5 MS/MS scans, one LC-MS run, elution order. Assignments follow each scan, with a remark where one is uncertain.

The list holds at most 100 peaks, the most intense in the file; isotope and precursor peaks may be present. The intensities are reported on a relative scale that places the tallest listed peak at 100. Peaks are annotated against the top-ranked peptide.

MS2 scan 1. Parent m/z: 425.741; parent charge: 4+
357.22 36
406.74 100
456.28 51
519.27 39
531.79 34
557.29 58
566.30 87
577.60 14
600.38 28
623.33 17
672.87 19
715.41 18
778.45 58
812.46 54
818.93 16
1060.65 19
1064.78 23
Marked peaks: 778.45 [y7], 566.30 [y10++], 357.22 [b3], 456.28 [b4], 519.27 [b9++], 557.29 [y10-H2O++]
Putative peptide: KDLVIESHDAAFKVK (prob. 0.90)
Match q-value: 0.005

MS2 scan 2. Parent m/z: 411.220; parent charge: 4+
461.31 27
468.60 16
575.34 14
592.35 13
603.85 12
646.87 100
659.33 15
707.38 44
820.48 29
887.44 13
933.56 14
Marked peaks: 461.31 [y4], 592.35 [y5], 707.38 [y6], 820.48 [y7], 933.56 [y8], 646.87 [y12++]
Putative peptide: YGESGSKLIDMSVKK (prob. 0.90)
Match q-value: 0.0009
Species: Arabidopsis thaliana

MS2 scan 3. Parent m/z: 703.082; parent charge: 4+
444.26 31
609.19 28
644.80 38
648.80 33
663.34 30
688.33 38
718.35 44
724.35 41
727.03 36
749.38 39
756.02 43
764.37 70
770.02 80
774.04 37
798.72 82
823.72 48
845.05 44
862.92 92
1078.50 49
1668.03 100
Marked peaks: none
Putative peptide: unknown

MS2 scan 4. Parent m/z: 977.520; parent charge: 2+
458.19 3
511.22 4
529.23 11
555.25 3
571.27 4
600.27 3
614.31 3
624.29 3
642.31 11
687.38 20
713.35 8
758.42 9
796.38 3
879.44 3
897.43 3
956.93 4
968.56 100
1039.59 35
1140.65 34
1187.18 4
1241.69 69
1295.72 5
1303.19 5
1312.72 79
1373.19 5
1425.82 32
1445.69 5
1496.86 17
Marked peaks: 687.38 [y6], 758.42 [y7], 968.56 [y9], 1039.59 [y10], 1140.65 [y11], 1241.69 [y12], 1312.72 [y13], 1425.82 [y14], 1496.86 [y15], 458.19 [b5], 529.23 [b6], 642.31 [b7], 713.35 [b8], 1295.72 [y13-NH3], 511.22 [b6-H2O], 624.29 [b7-H2O], 796.38 [b9-H2O], 897.43 [b10-H2O], 614.31 [a7]
Putative peptide: AGEAEALATTAPLAPVTSQR (prob. 0.90)
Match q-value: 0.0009
Species: Arabidopsis thaliana

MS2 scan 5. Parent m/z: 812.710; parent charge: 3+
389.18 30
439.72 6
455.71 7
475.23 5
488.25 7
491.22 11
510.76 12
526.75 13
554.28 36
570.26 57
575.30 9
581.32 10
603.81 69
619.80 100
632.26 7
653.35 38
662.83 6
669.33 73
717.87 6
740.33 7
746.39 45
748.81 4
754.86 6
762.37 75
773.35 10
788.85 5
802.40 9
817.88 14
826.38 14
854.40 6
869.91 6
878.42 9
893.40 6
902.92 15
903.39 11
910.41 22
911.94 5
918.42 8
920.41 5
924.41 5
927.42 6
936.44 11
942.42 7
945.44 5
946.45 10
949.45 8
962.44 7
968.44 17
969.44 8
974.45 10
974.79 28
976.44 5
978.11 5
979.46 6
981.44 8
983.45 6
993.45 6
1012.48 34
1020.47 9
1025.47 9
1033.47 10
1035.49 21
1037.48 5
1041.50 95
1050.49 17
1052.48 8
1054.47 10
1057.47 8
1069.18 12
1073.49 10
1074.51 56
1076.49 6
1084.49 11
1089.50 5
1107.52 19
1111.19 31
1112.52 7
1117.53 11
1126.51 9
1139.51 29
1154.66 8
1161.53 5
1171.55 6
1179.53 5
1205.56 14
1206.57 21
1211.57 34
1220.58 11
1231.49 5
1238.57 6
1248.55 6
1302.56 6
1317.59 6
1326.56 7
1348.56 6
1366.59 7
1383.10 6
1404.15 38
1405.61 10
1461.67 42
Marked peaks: none
Putative peptide: unassigned

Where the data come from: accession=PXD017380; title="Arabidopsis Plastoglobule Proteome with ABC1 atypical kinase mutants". The sample under study is from Arabidopsis thaliana. The study asks how loss of ABC1 atypical kinases changes the protein composition of chloroplast plastoglobules and thylakoids in Arabidopsis. Wild type and null mutants abc1k1, abc1k3 and abc1k6 were grown on soil, and plastoglobule and thylakoid proteins were separated on two gels (biological replicates). Each lane was cut into gel slices and analysed by label-free LC-MS/MS. Conditions of this sample: strain: Col-0; time: 2.5 weeks growth; medium: soil, 16 hour photoperiod. Proteolysis was carried out with trypsin. Acquired on Q Exactive.